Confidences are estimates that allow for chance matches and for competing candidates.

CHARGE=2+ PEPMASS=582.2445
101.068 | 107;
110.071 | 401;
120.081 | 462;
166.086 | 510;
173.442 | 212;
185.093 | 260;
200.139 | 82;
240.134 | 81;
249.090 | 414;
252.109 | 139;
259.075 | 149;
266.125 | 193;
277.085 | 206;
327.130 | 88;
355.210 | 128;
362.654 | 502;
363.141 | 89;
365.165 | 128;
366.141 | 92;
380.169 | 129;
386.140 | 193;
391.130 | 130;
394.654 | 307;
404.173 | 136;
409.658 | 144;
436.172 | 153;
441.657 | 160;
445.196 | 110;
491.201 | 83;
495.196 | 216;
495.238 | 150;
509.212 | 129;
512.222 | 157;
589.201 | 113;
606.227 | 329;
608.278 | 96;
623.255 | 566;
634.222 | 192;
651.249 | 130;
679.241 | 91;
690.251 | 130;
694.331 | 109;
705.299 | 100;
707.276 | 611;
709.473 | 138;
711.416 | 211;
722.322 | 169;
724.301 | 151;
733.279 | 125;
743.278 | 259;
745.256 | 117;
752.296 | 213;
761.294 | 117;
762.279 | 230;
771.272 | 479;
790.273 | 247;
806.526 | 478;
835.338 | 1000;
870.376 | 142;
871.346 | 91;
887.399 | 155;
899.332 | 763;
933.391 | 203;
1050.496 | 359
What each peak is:
y1+ 166.086
y7+ 887.399
b2+ 277.085
b3+ 391.130
b6+ 771.272
b6++ 386.140
b7+ 899.332
y7-NH3+ 870.376
b2-H2O+ 259.075
b3-CH4SO+ 327.130
b6-CH4SO+ 707.276
b7-CH4SO+ 835.338
b7-NH3++ 441.657
a2+ 249.090
a6+ 743.278
internal NHQ 380.169
internal NENH 495.196
internal ENHQ 509.212
Imm-H 110.071
Imm-F 120.081
Rank 1: M(ox)ENENHQVF
How sure: firm, 99%
Monoisotopic mass: 1162.4713 Da; Precursor mass error: +2.7 ppm; Matched intensity: 45%; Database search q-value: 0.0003; Protein: MORC family CW-type zinc finger protein 4 (MORC4, Q8TE76); Precursor neutral mass: 1162.474 Da

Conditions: The biological material was derived from Homo sapiens. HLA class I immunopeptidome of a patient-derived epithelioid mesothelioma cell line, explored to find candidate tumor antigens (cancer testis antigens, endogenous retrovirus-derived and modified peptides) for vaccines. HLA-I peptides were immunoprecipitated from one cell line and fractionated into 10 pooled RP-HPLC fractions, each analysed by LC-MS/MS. Keep in mind that nobody digested this sample with a protease before measuring it. Measurements were performed with Orbitrap Fusion as the instrument.